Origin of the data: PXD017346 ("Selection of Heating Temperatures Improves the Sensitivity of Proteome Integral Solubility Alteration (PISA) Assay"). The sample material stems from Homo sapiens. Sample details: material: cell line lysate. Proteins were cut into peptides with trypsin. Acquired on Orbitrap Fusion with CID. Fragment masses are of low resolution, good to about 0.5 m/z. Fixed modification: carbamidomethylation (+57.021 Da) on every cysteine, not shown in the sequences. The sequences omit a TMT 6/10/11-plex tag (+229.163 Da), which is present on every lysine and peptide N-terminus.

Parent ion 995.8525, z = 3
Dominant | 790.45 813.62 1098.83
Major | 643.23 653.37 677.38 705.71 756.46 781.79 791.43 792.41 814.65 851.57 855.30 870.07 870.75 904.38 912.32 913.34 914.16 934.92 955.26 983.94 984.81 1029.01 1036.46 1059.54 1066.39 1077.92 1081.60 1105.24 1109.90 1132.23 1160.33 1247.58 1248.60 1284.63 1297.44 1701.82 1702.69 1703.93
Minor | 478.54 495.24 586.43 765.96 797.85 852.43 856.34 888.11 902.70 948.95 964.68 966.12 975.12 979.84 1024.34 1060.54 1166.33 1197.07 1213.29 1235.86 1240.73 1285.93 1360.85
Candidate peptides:
1. YFHIPIGNLPEDISTFGSDLFFAR (99%)
Formula: C139[13C]4H206N31[15N]O38
Calculated mass: 2984.5275 Da
Matched intensity: 48%
Bond coverage: 11 of 23
Neutral mass: 2984.536 Da
Order not shown by the fragments: Y1-H3, P5-N8, P10-D12, S14-T15, L20-R24
Identified fragments: 653.37 [y5], 855.30 [y7], 912.32 [y8], 1059.54 [y9], 1247.58 [y11], 1701.82 [y15], 851.57 [y15++], 1098.83 [y20++], 677.38 [b3], 790.45 [b4], 586.43 [b8++], 1284.63 [b9], 813.62 [b12++], 870.07 [b13++], 1066.39 [b17++], 1109.90 [b18++], 1297.44 [y23++ or b21++], 913.34 [y8 isotope], 1060.54 [y9 isotope], 1248.60 [y11 isotope], 1702.69 [y15 isotope]